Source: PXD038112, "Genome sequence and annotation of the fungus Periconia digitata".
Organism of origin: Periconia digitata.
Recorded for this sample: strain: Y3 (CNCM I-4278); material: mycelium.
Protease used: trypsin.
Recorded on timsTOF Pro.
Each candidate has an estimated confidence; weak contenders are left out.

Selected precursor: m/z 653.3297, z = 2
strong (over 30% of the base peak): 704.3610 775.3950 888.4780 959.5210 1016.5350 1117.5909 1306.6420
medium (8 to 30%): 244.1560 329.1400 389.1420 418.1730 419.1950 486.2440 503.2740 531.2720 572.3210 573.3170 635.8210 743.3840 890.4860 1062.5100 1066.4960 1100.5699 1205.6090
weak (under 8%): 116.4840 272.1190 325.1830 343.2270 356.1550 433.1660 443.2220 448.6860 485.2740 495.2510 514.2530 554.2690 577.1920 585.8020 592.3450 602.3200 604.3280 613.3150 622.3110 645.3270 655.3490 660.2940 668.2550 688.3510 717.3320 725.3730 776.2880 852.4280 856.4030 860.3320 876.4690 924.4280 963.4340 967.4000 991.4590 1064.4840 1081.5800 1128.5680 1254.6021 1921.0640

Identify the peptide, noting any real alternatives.
TSTGAIAMTEVPK
Confidence: 99%

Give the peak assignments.
b3-H2O 272.1190
b4-H2O 329.1400
y3 343.2270
a6 503.2740
b6 531.2720
y5 573.3170
b7 602.3200
y6 704.3610
y7 775.3950
y8 888.4780
y9 959.5210
b10 963.4340
y10 1016.5350
b11 1062.5100
y11-NH3 1100.5699
y11 1117.5909